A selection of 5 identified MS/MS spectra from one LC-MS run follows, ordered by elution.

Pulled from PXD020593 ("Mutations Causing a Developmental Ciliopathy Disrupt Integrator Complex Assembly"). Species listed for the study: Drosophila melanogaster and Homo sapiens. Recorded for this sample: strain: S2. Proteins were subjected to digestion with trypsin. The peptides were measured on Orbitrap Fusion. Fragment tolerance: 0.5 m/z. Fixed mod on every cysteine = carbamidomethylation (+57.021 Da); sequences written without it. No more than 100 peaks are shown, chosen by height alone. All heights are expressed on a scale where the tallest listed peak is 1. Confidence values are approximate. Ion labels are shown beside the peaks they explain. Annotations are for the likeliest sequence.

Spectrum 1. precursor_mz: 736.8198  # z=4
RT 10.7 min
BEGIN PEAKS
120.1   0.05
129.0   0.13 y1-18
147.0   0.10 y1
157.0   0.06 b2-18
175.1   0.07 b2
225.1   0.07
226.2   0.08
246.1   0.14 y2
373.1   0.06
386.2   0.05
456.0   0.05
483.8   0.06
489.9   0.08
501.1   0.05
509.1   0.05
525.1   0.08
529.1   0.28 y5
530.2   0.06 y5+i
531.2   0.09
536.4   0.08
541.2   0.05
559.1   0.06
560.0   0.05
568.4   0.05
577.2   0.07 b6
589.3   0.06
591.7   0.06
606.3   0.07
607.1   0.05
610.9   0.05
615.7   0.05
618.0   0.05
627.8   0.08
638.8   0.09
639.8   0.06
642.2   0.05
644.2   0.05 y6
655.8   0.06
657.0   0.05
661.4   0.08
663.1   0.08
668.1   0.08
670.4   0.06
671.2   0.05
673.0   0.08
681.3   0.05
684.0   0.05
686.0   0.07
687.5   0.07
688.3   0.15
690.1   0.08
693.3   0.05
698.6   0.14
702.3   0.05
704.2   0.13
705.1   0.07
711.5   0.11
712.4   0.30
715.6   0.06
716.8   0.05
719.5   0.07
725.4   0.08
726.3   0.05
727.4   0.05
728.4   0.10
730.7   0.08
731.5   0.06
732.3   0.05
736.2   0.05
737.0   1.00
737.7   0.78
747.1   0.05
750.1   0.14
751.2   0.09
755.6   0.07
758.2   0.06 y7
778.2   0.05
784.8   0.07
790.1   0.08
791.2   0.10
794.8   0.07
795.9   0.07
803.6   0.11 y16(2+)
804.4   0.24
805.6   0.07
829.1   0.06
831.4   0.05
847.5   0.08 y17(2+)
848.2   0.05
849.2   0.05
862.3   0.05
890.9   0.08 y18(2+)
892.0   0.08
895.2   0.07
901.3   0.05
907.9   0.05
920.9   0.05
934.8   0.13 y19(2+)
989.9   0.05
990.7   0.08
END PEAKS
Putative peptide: SSNNSSPQM[Oxidation]QSSSPSPASSNHANDPADVK
Conf.: 0.99

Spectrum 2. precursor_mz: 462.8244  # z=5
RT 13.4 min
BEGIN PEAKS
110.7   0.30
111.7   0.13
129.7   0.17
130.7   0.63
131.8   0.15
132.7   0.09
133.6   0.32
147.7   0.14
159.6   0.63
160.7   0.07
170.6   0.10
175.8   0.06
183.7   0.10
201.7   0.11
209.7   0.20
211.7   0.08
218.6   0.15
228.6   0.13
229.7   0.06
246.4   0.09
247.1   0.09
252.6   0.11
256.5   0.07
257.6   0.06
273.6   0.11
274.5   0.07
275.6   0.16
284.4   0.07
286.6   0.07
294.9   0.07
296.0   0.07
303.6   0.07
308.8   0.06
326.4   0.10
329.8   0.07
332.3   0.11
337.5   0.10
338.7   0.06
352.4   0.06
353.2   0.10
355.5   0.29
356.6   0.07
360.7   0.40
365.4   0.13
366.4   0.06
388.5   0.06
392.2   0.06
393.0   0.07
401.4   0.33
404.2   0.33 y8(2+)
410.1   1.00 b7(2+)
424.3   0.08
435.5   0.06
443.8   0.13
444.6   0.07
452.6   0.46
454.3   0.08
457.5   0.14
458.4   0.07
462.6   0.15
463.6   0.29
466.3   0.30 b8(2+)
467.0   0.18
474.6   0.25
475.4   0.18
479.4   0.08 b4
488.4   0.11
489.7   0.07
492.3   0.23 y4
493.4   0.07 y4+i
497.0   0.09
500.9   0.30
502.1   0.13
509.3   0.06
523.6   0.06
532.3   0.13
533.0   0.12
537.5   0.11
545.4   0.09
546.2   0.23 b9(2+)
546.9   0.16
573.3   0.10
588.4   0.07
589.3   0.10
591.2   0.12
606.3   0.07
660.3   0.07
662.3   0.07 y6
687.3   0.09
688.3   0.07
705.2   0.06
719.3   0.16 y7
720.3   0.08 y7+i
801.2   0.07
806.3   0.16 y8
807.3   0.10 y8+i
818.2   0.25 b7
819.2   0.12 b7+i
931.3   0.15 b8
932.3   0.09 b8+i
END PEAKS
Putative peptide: LNHNHSDICINWSGGLHHAK
Conf.: 0.99

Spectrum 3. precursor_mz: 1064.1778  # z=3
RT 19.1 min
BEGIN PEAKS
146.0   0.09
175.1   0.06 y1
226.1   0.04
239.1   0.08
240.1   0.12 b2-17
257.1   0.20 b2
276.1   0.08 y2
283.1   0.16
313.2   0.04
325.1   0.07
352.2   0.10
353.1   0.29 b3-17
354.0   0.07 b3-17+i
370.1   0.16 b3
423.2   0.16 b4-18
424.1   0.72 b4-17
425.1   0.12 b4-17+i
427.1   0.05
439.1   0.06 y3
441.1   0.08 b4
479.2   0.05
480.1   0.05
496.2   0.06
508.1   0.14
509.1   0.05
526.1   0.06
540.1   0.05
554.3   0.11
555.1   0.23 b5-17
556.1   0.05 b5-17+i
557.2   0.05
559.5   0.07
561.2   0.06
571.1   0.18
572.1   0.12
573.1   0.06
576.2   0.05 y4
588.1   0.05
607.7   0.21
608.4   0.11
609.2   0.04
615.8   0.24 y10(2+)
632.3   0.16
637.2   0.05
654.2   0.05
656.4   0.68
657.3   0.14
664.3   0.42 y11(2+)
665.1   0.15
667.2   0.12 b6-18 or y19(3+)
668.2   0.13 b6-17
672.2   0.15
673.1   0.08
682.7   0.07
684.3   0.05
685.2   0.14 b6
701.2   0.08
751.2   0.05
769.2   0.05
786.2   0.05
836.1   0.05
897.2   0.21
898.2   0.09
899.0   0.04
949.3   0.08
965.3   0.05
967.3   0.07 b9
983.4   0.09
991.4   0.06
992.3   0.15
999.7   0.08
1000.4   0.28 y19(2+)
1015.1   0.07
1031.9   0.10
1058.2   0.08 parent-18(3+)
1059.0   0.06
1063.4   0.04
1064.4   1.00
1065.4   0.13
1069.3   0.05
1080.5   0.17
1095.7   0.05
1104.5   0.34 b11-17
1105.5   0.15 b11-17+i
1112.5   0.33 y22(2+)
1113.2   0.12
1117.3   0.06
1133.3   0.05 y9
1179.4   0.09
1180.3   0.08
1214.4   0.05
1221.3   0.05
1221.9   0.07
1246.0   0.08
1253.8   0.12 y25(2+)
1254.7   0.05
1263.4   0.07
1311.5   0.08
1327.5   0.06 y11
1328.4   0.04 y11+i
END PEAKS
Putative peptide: QQLAMLPGQPGAPSGSGSAQPPPGQQM[Oxidation]HYTR
Conf.: 0.95

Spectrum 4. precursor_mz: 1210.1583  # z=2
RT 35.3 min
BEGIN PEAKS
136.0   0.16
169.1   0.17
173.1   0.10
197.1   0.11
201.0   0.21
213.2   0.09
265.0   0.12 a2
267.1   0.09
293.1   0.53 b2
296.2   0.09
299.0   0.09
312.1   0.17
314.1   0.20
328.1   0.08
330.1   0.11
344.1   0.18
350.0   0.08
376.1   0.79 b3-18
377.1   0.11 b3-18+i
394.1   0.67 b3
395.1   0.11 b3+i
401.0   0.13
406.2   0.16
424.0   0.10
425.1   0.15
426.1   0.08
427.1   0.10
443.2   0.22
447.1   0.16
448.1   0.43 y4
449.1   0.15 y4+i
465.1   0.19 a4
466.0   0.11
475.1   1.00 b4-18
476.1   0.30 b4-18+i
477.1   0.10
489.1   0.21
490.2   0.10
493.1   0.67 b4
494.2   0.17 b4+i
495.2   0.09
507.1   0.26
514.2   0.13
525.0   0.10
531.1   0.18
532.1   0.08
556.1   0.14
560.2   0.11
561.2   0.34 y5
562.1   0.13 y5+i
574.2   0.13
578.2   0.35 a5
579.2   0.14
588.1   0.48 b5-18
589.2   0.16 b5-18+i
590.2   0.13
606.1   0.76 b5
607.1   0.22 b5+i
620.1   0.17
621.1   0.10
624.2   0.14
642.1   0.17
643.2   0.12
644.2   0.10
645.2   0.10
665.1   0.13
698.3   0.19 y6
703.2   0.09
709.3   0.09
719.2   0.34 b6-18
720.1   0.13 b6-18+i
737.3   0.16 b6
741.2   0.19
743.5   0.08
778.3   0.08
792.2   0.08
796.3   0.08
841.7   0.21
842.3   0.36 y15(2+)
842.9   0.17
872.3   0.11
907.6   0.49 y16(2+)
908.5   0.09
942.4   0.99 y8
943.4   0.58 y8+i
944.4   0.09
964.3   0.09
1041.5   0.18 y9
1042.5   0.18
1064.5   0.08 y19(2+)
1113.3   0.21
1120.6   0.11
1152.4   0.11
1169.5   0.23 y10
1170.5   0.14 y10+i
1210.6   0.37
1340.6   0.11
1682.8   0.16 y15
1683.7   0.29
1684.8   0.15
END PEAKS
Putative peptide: YETVIMPVFGIQVPFHISTIK
Conf.: 0.99

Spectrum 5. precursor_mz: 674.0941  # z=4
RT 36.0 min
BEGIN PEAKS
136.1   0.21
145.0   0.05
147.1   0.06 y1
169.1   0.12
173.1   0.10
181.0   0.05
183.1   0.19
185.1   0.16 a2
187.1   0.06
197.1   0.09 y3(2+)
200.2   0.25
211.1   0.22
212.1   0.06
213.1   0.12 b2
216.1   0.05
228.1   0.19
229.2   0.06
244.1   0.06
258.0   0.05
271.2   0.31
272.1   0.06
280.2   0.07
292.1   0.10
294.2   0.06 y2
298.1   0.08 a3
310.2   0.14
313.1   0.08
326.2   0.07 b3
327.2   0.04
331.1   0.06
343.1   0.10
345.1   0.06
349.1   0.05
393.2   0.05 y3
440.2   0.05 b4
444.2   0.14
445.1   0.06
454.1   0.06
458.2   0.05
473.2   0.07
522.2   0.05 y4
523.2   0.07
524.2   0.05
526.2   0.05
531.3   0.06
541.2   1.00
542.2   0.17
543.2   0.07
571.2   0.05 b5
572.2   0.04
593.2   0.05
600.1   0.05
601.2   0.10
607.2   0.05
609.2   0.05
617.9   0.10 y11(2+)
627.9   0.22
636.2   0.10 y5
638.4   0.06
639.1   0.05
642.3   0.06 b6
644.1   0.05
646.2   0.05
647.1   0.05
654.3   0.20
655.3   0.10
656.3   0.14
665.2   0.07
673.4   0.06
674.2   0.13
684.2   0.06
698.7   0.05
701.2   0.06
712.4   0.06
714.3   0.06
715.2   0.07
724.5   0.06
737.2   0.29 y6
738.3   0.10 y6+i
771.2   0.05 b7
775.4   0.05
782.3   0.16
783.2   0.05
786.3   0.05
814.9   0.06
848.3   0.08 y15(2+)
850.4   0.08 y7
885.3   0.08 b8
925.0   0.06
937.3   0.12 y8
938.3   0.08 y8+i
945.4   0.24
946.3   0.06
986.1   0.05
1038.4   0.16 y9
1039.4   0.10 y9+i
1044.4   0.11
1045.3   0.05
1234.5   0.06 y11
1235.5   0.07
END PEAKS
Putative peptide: LVLNMAENLDQSMPVTSITNEVFK
Conf.: 0.99